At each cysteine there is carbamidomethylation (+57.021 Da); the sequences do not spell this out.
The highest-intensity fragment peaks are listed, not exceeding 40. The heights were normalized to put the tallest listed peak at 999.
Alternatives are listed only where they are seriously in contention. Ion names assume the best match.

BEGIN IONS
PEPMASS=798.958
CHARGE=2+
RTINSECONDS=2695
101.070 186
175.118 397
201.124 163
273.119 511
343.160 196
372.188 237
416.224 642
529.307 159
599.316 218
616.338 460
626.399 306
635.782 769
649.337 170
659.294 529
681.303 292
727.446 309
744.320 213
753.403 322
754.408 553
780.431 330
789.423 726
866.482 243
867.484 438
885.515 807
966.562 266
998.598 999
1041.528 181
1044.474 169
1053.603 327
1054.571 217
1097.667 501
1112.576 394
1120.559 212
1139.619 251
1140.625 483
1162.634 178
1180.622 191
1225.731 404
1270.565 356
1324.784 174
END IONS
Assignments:
175.118 y(1)
626.399 y(5)
727.446 y(6)
885.515 y(8)
998.598 y(9)
1097.667 y(10)
1225.731 y(11)
1324.784 y(12)
273.119 b(3)
372.188 b(4)
599.316 b(6)
101.070 imm Q
Rank 1: SGQVQVLSATPLLQR
ID confidence: 99%
PTMs: none; Calculated monoisotopic mass: 1595.8995 Da; Observed mass: 1595.901 Da; Order taken from the database: S1-Q3, S8-A9, P11-Q14

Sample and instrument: The fragmentation method was HCD. These are synthetic peptides, not a digest.